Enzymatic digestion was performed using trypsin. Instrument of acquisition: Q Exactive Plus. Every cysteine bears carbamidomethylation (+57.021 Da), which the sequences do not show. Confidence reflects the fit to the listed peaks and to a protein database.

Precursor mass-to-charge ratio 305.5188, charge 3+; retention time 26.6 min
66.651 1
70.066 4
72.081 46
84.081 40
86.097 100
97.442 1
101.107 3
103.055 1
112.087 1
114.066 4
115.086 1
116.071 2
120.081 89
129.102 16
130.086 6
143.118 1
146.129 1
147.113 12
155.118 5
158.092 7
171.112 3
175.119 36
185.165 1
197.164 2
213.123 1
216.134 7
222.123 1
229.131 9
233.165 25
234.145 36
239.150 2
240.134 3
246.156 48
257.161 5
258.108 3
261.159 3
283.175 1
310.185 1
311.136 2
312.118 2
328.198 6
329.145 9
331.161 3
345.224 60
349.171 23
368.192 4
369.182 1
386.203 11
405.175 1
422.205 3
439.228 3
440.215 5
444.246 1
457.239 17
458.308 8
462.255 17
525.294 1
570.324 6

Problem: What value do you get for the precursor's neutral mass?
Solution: 913.535 Da, which is the difference m/z − 1.00728 multiplied by 3.

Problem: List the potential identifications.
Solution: KQEALVAR [0.99]

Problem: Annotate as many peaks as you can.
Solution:
immonium V 72.08
immonium K-NH3 84.08
immonium L/I 86.10
a1 101.11
immonium R-NH3 112.09
b2-H2O^2+ 120.08
internal-VA-CO 143.12
y1-NH3 158.09
internal-VA 171.11
y1 175.12
y2-NH3 229.13
b2-H2O 239.15
b2-NH3 240.13
y2 246.16
b2 257.16
internal-QE 258.11
internal-QEA-H2O 311.14
y3-NH3 328.20
internal-QEA 329.15
y3 345.22
b3-H2O 368.19
b3 386.20
b4-H2O 439.23
b4-NH3 440.22
b4 457.24
y4 458.31
b5 570.32

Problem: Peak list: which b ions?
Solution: b2, b3, b4 and b5.

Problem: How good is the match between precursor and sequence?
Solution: Calculated m/z: 305.5188; error: +0.1 ppm.